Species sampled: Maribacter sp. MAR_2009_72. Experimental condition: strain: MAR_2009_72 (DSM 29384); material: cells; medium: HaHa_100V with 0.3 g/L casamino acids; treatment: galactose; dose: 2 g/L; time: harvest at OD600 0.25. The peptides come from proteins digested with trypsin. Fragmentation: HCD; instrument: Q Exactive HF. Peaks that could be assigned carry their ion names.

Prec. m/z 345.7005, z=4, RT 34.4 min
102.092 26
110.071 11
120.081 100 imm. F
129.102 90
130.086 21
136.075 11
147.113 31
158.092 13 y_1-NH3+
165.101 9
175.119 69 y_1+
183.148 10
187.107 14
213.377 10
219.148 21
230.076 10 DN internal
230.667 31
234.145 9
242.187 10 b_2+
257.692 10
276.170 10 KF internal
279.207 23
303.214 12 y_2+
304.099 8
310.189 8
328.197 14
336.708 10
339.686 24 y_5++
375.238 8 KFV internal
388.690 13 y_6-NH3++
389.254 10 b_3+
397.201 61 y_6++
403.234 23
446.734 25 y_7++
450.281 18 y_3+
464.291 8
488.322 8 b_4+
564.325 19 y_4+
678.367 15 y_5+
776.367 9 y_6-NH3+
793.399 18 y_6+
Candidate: LKFVVDNNFKR (prob. 0.99)
Elemental formula: C64H102N18O16
Monoisotopic mass: 1378.7721 Da
Protein match: Asparagine--tRNA ligase (asnS, A0ABY0USP5)
Order not shown by the fragments: L1-K2